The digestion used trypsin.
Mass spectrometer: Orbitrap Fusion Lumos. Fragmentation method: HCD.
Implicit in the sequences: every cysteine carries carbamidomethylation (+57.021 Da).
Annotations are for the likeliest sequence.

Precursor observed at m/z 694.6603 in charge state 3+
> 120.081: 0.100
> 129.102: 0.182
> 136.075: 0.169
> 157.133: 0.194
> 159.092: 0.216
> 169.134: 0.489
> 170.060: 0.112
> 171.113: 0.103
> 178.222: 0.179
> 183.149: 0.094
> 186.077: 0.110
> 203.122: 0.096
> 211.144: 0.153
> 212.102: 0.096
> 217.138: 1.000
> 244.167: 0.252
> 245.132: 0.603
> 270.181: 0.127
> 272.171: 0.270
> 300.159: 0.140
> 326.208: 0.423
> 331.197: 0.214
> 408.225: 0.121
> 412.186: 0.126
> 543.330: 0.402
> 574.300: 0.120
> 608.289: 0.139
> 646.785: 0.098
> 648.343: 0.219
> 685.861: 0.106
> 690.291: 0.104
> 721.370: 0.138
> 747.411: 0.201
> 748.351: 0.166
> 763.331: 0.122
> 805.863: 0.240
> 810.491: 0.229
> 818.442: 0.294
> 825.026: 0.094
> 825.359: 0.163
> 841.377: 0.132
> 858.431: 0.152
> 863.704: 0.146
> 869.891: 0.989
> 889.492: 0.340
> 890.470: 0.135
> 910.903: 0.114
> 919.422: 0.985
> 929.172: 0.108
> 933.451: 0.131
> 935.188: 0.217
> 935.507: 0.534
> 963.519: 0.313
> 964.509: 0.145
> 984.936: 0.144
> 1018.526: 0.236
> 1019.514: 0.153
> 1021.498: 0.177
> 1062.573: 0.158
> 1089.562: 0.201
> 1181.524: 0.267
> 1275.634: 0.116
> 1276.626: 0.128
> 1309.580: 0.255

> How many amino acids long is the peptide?
Peptide length = 18 residues.

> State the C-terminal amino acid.
Residue: lysine (K).

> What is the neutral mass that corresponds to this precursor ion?
The value is 2080.959 Da, the product of (m/z − 1.00728) and 3.

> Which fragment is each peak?
120.081 [imm(F)], 129.102 [y1-H2O], 136.075 [imm(Y)], 159.092 [imm(W)], 217.138 [a2], 244.167 [y2], 245.132 [b2], 331.197 [y3], 574.300 [y5], 646.785 [y10-NH3++], 721.370 [y6], 748.351 [y12++], 805.863 [y13++], 841.377 [y14++], 858.431 [y7], 869.891 [y15++], 910.903 [b16-H2O++], 919.422 [y16++], 984.936 [y17++], 1021.498 [y8], 1181.524 [y9], 1309.580 [y10]

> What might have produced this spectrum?
IMVGADSVQCYHFGWSPK, almost certain, 99%

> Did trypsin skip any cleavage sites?
No site was missed.

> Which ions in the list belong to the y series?
y2, y3, y5, y6, y7, y8, y9, y10, y12, y13, y14, y15, y16 and y17.